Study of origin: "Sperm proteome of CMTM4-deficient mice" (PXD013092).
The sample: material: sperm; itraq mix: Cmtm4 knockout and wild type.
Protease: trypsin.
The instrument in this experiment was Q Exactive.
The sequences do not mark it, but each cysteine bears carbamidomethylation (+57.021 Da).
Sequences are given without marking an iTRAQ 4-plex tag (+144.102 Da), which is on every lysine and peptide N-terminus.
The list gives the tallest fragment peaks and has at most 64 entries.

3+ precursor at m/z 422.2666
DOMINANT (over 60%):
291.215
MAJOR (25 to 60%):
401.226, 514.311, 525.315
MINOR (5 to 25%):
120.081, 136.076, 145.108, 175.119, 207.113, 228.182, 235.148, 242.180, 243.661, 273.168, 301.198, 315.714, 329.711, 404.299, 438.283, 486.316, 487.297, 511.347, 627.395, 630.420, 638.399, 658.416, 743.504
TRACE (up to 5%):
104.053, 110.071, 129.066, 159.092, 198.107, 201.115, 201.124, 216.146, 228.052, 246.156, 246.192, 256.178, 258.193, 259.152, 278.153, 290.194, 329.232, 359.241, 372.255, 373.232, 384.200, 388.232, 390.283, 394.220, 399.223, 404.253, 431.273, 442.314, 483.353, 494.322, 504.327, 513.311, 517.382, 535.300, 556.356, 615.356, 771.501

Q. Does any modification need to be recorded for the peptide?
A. No reportable modification.

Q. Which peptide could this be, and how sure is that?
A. QQILLSFK, 0.99

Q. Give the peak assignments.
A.
291.215	y1
438.283	y2
525.315	y3
638.399	y4
273.168	b1
401.226	b2
514.311	b3
627.395	b4
384.200	b2-NH3
373.232	a2
486.316	a3
201.124	internal LS
120.081	F immonium
145.108	whole tag

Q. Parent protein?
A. Annexin A11 (Anxa11, P97384), residues 234 to 241.

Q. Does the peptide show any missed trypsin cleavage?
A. Count: 0.

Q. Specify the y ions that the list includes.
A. y1, y2, y3 and y4.